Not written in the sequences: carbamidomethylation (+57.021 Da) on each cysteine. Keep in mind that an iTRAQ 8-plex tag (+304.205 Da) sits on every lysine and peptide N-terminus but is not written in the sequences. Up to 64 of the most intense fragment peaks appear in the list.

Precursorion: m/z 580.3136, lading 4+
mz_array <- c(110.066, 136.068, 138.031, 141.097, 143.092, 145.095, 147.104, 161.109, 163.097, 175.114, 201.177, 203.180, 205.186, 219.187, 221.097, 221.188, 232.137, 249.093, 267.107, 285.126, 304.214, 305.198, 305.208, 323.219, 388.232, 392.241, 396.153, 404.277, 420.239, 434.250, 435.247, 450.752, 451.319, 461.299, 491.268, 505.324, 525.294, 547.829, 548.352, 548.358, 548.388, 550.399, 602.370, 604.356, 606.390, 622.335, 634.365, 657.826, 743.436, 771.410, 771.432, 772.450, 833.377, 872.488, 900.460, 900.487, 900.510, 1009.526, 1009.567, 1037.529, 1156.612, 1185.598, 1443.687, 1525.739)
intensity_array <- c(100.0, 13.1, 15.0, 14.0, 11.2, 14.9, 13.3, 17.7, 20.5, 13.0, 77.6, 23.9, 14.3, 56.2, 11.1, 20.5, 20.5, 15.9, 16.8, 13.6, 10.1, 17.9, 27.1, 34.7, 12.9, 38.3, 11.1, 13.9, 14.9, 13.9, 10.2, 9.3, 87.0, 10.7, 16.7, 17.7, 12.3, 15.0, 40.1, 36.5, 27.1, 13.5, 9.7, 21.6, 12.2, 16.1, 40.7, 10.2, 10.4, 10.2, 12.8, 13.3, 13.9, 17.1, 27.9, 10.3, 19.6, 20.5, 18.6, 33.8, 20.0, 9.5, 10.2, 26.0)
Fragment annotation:
451.319  y1 +K
548.358  y2 +P
392.241  b1 +S
505.324  b2 +I
634.365  b3 +E
771.432  b4 +H
900.460  b5 +E
1037.529  b6 +H
1525.739  b10-18
1009.526  a6
305.208  intact tag
Rank 1: SIEHEHFEETLNPK
Confidence: confident, 99%
Modified residues: only the fixed ones
Calculated mass: 2317.2164 Da
Precursor mass error: +3.8 ppm
Matched intensity: 27%
Backbone bonds with an ion: 8 of 13
Source protein: glutathione transferase (Ahy_B03g062659, A0A444ZV31)
Residues: 28-41
Protein's organism: Arachis hypogaea
Observed mass: 2317.225 Da

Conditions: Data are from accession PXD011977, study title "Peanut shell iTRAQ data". The material is from Arachis hypogaea. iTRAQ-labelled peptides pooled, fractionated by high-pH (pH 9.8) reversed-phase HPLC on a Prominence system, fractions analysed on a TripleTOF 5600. The protein sample was treated with trypsin for digestion. Measured on TripleTOF 5600.